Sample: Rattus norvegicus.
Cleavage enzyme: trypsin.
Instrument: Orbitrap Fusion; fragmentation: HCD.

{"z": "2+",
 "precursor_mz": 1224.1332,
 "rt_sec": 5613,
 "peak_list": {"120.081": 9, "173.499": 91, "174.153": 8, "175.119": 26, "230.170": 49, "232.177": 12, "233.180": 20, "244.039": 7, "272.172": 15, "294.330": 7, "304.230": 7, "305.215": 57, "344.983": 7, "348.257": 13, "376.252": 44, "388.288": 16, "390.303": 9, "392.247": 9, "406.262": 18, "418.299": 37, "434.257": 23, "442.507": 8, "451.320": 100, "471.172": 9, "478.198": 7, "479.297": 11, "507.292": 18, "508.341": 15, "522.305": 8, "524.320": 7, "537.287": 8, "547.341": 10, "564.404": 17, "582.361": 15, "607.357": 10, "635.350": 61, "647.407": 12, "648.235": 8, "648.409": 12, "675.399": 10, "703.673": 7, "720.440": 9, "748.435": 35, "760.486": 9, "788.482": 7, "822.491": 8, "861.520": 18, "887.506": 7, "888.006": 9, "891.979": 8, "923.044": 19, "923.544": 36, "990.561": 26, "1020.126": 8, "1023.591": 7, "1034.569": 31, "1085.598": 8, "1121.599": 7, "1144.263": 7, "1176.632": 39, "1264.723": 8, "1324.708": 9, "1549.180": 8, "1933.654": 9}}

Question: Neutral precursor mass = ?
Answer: 2446.252 Da, which is the difference m/z − 1.00728 multiplied by 2.

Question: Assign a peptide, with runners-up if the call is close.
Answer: [TMTpro]-AMQIIEMYEPDEELK[TMTpro]
Estimated confidence: firm

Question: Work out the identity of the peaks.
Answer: 305.215 is cleaved tag | 348.257 is a1 | 376.252 is b1 | 451.320 is y1 | 471.172 is EPDE internal | 479.297 is a2 | 507.292 is b2 | 564.404 is y2 | 607.357 is a3 | 635.350 is b3 | 720.440 is a4 | 748.435 is b4 | 822.491 is y4 | 861.520 is b5 | 990.561 is b6 | 1034.569 is y6 | 1121.599 is b7

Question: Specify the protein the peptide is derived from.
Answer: 1-phosphatidylinositol 4,5-bisphosphate phosphodiesterase beta-4 (Plcb4, Q9QW07), residues 268 to 282 (other genes whose proteins hold it: 1).